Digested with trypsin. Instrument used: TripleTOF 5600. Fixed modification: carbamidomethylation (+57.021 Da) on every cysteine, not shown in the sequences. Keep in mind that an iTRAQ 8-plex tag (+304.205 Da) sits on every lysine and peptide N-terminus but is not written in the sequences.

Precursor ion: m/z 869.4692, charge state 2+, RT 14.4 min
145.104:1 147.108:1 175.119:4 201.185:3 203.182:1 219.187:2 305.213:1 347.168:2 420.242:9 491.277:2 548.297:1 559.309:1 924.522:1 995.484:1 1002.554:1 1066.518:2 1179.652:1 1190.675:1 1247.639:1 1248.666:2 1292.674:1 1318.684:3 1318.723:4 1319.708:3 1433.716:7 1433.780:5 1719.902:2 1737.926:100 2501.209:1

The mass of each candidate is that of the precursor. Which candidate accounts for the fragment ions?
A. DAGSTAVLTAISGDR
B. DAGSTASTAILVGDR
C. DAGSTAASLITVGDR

B fits best. Matched b and y ions stand at 8 for A, 12 for B and 9 for C.

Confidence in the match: near certain
Peak labels:
m/z 175.119: y1
m/z 305.213: intact tag
m/z 347.168: y3
m/z 420.242: b1
m/z 491.277: b2
m/z 548.297: b3
m/z 559.309: y5
m/z 995.484: b8
m/z 1002.554: y10
m/z 1066.518: b9
m/z 1247.639: y13
m/z 1292.674: b11
m/z 1318.684: y14
m/z 1737.926: parent